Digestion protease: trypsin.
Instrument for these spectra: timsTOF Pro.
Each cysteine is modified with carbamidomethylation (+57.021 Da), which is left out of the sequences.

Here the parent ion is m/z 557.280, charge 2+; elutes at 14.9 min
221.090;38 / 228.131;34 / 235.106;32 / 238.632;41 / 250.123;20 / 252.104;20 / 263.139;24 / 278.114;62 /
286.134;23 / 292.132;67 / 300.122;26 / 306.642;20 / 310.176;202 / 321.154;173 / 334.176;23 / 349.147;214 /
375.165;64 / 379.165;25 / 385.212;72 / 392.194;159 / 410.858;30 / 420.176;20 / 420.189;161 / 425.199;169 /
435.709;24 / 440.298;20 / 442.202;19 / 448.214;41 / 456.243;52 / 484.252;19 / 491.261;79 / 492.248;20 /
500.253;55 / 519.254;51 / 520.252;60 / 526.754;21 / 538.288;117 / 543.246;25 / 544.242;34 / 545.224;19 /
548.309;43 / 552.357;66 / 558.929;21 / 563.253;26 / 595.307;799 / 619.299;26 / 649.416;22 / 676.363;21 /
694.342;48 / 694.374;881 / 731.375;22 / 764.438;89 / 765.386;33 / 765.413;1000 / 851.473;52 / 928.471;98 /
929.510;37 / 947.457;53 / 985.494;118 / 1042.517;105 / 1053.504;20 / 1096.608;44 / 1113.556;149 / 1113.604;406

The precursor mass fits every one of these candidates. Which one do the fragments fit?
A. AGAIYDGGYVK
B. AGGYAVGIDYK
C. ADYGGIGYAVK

B.

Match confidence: 99%
What each peak is: {"221.090": "internal GY", "228.131": "internal AVG", "235.106": "internal YA", "278.114": "internal GGY", "310.176": "y(2)", "321.154": "a(4)", "334.176": "internal YAV", "349.147": "b(4)", "392.194": "a(5)", "420.189": "b(5)", "425.199": "y(3)", "484.252": "y(9)-H2O++", "491.261": "a(6)", "519.254": "b(6)", "538.288": "y(4)", "595.307": "y(5)", "676.363": "y(6)-H2O", "694.374": "y(6)", "765.413": "y(7)", "928.471": "y(8)", "985.494": "y(9)", "1042.517": "y(10)", "1113.556": "p"}